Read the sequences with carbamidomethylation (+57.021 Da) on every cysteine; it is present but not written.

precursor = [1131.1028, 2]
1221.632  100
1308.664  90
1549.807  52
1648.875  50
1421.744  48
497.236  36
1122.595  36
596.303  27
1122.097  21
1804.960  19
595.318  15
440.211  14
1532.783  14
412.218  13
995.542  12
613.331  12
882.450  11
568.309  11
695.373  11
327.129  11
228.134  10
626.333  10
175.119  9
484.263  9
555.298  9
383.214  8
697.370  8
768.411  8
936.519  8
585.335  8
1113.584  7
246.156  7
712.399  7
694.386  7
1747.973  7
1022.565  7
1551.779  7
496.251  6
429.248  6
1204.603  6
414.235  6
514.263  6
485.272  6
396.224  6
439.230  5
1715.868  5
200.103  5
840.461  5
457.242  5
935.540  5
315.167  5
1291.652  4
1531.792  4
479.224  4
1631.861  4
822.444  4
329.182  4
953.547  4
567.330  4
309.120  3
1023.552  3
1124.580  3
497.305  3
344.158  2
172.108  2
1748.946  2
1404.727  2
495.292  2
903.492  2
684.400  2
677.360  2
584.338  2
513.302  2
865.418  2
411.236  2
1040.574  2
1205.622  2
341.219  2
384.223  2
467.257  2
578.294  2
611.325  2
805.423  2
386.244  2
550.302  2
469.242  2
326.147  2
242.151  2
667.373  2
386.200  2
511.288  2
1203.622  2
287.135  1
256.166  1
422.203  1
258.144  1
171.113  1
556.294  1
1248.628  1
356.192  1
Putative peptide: QASGLGVVQLSPELNAAAATHAR (almost certain, 99%)
Calculated mass: 2260.1924 Da
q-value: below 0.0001
Protein match: Lipoprotein, putative (SPO0076, Q5LWN5)
Organism: Ruegeria pomeroyi
Order taken from the database: Q1-A2
Assigned peaks:
1221.632  y12
1308.664  y13
1549.807  y15
1648.875  y16
1421.744  y14
497.236  b6-NH3
1122.595  prec-NH3(2+)
596.303  b7-NH3
1122.097  prec-H2O(2+)
1804.960  y18
595.318  b7-H2O
440.211  b5-NH3
1532.783  y15-NH3
995.542  y10
613.331  b7
882.450  y9
695.373  b8-NH3
327.129  b4-NH3
228.134  int. VQ
626.333  y6
175.119  y1
484.263  y4
555.298  y5
383.214  y3
697.370  y7
768.411  y8
936.519  b10-NH3
585.335  a7
246.156  y2
712.399  b8
694.386  b8-H2O
1022.565  b11-H2O
496.251  b6-H2O
429.248  a5
1204.603  y12-NH3
514.263  b6
439.230  b5-H2O
200.103  b2
840.461  b9
457.242  b5
935.540  b10-H2O
315.167  int. SGLG
1291.652  y13-NH3
1531.792  y15-H2O
1631.861  y16-NH3
822.444  b9-H2O
329.182  int. QLS
953.547  b10
1023.552  b11-NH3
1124.580  y11
344.158  b4
172.108  a2
1404.727  y14-NH3
684.400  a8
865.418  y9-NH3
1040.574  b11
341.219  int. VQL
384.223  int. GVVQ
611.325  y12(2+)
326.147  b4-H2O
242.151  int. QL
1203.622  y12-H2O
287.135  b3
256.166  int. GVV
258.144  int. SGL
171.113  int. GL

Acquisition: Organisms in this study: Alteromonas macleodii and Ruegeria pomeroyi DSS-3. Conditions of this sample: strain: DSS-3; material: cells; medium: acetate. Peptides were generated by digestion with trypsin. The data come from Orbitrap Fusion.